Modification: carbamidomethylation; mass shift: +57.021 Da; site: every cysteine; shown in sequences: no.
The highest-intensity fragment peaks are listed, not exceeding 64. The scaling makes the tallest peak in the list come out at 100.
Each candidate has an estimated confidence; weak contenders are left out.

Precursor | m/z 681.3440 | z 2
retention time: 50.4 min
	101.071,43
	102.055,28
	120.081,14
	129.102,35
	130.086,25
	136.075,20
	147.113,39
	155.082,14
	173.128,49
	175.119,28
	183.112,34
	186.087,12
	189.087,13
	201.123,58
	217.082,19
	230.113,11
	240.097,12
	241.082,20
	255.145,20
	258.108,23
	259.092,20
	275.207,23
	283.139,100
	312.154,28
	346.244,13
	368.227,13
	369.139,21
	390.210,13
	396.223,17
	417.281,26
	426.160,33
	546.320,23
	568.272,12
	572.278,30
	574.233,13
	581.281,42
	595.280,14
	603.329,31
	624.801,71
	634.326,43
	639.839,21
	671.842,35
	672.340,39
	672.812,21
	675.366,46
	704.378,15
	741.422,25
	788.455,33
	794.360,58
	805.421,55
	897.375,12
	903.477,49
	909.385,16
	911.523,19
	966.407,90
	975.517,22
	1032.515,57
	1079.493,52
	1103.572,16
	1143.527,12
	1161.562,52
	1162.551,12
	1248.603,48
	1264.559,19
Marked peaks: 624.801 = y11 2+; 201.123 = b2; 1032.515 = y9; 1161.562 = y10; 903.477 = y8; 173.128 = a2; 1248.603 = y11; 675.366 = y6; 581.281 = y10 2+; 672.340 = precursor-H2O 2+; 147.113 = y1; 129.102 = y1-H2O; 183.112 = b2-H2O; 788.455 = y7; 572.278 = y10-H2O 2+; 312.154 = b3-H2O; 102.055 = E immonium; 417.281 = y4; 130.086 = y1-NH3; 546.320 = y5; 275.207 = y2; 241.082 = int EE-H2O; 259.092 = int EE; 217.082 = int SE; 574.233 = b5; 346.244 = y3; 189.087 = int SE-CO
Interpretation: LSEEDLEEAAKK (0.99)
Modifications: none | Formula: C57H96N14O24 | Calculated mass: 1360.6722 Da | Intensity explained: 48% | Bond coverage: 11 of 11 | Precursor neutral mass: 1360.673 Da | Order not fixed by the main ion series: none

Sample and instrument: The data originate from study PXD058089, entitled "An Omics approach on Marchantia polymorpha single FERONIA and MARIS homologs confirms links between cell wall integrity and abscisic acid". Sampled organism(s): Marchantia polymorpha. Experimental condition: run type: fraction series; material: thallus with rhizoids; pooled conditions: Tak-1, Tak-2, Mpfer-1, Mpmri-1; extract: strong cation exchange fractionation; fraction: SCX fraction 5. The peptides result from digestion with trypsin. Measured on Q Exactive Plus (HCD).